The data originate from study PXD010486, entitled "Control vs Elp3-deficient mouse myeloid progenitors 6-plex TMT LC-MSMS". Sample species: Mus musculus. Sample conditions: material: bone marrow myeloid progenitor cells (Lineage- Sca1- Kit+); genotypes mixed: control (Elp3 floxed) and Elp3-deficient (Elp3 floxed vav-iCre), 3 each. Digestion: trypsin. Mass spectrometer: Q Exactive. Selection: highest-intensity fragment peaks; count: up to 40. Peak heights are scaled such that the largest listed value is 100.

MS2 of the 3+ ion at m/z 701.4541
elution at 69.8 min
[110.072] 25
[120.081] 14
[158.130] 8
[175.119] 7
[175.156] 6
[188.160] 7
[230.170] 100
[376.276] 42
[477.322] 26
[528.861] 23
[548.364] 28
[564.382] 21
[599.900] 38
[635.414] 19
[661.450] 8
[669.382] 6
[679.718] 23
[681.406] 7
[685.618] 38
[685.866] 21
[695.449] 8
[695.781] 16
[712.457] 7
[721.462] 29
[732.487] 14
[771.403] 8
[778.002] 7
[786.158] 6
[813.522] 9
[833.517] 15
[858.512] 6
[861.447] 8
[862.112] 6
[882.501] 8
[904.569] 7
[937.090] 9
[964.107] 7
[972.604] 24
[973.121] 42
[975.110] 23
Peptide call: VK(+229.16)K(+229.16)LEAAATALATK(+229.16)
Match confidence: confident, 99%
Mods: a TMT 6/10/11-plex tag on K2, a TMT 6/10/11-plex tag on K3 and a TMT 6/10/11-plex tag on K14; Theoretical neutral mass: 2101.3443 Da; Cleavages seen: 9 of 13; Source protein: Large ribosomal subunit protein uL4 (Rpl4, Q9D8E6); Organism: Mus musculus; Neutral mass: 2101.340 Da; Residues whose order the peaks leave open: V1-E5
Peak labels:
  376.276 y1
  477.322 y2
  548.364 y3
  661.450 y4
  732.487 y5
  833.517 y6
  904.569 y7
  528.861 b5(2+)
  564.382 b6(2+)
  599.900 b7(2+)
  635.414 b8(2+)
  721.462 b10(2+)
  778.002 b11(2+)
  813.522 b12(2+)
  712.457 b10-18(2+)
  695.449 precursor-18(3+)
  695.781 precursor-17(3+)
  230.170 whole tag